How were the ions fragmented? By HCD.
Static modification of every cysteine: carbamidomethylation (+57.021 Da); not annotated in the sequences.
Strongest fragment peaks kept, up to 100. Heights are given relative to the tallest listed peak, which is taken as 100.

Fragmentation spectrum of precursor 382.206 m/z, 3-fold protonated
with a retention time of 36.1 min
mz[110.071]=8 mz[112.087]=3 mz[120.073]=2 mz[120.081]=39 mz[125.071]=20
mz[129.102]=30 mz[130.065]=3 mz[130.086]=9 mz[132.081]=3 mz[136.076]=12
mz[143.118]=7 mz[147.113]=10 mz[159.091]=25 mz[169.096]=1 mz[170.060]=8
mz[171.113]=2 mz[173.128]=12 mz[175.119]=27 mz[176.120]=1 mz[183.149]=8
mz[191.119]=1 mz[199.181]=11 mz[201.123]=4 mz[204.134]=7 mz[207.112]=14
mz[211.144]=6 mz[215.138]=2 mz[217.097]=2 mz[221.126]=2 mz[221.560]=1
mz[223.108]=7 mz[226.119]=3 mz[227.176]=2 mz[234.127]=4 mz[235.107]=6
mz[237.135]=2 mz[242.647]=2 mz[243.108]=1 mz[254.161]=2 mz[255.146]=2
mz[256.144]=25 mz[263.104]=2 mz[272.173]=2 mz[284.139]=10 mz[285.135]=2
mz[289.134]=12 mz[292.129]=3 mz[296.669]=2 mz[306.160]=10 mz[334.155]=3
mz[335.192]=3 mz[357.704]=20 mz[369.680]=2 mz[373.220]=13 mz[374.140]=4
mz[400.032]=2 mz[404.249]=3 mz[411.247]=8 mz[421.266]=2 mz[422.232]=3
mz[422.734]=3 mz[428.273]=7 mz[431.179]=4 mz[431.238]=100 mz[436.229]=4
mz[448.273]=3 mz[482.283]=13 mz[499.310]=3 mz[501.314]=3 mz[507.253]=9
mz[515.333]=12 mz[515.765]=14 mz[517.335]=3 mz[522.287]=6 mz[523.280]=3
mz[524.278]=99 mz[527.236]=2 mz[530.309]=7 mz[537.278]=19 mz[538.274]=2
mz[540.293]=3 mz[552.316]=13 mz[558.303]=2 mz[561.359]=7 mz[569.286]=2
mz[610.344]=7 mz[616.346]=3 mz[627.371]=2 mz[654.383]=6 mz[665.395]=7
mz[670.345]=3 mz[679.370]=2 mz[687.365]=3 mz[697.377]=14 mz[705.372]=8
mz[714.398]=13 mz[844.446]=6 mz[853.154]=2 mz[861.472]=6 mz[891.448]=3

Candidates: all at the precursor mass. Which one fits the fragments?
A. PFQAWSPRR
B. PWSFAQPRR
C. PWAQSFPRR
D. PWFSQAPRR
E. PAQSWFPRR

D fits best.

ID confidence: very strong
Assignments: y1 +R (175.12), y3 +PR (428.27), y4 +A (499.31), y5 +Q (627.37), y6 +S (714.40), y6^2 (357.70), y7 +F (861.47), y7^2 (431.24), y8^2 +W (524.28), b2 +PW (284.14), y3-NH3 (411.25), y4-NH3 (482.28), y5-NH3 (610.34), y6-NH3 (697.38), y7-NH3 (844.45), y7-H2O^2 (422.23), y8-NH3^2 (515.77), a2 (256.14), int(AP) (169.10), int(FS-CO) (207.11), int(FS-H2O) (217.10), int(FS) (235.11), int(PR) (254.16), int(WF-CO) (306.16), int(WF) (334.16), imm R-NH3 (112.09), imm F (120.08), imm W (159.09), y1 M+1 (176.12), y7-H2O^2 M+1 (422.73)